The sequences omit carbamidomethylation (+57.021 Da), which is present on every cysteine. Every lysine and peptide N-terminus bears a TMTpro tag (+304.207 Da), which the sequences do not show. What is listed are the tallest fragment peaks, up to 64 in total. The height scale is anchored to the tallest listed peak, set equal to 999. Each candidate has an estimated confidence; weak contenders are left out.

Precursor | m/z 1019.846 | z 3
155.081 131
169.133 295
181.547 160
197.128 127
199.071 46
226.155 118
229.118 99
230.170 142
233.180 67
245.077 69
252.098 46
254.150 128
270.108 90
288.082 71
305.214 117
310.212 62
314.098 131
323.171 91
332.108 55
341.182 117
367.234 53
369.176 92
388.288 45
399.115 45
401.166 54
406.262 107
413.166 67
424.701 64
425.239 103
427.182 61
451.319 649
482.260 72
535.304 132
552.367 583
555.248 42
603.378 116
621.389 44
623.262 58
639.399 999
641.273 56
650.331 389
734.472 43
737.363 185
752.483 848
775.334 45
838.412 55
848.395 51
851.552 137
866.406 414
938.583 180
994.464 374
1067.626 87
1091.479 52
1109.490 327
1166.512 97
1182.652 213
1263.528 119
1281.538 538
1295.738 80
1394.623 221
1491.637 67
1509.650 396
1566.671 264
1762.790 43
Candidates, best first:
#1 TEDSEQDGDLDGPVIDESVLSTK, confident
Monoisotopic mass: 3056.5170 Da
Explained intensity: 87%
Cleavages seen: 21 of 22
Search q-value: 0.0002
From protein: Terminal uridylyltransferase 7 (Tut7, Q5BLK4)
Residues: 190-212
Peak annotations:
451.319 → y1
552.367 → y2
639.399 → y3
752.483 → y4
851.552 → y5
938.583 → y6
1067.626 → y7
1182.652 → y8
1295.738 → y9
406.262 → b1
535.304 → b2
650.331 → b3
737.363 → b4
866.406 → b5
994.464 → b6
1109.490 → b7
1166.512 → b8
1281.538 → b9
1394.623 → b10
1509.650 → b11
1566.671 → b12
1762.790 → b14
621.389 → y3-18
734.472 → y4-18
848.395 → b5-18
1091.479 → b7-18
1263.528 → b9-18
1491.637 → b11-18
838.412 → a5
155.081 → int GP
169.133 → int PV-28
197.128 → int PV
229.118 → int DL
245.077 → int ED
254.150 → int GPV
270.108 → int DGP
288.082 → int DGD
310.212 → int PVI
314.098 → int EDS-18
332.108 → int EDS
367.234 → int GPVI
369.176 → int DGPV
401.166 → int DGDL
425.239 → int PVID
305.214 → whole tag

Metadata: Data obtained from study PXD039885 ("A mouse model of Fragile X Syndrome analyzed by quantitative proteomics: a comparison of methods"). Biological source: Mus musculus. Cryopulverized cerebellum lysed by sonication, DTT/CAA, SP3 cleanup and on-bead Trypsin/LysC digestion; TMTpro labeling and high pH reverse phase fractionation; EASY-nLC 1200, 50 cm EASY-Spray column, Orbitrap Eclipse with MS2, SPS-MS3 or RTS-MS3 acquisition. Sample details: material: cerebellum; tmt mix: wild type and Fmr1 knockout. The peptides come from proteins digested with trypsin. Instrument = Orbitrap Eclipse; fragmentation = HCD.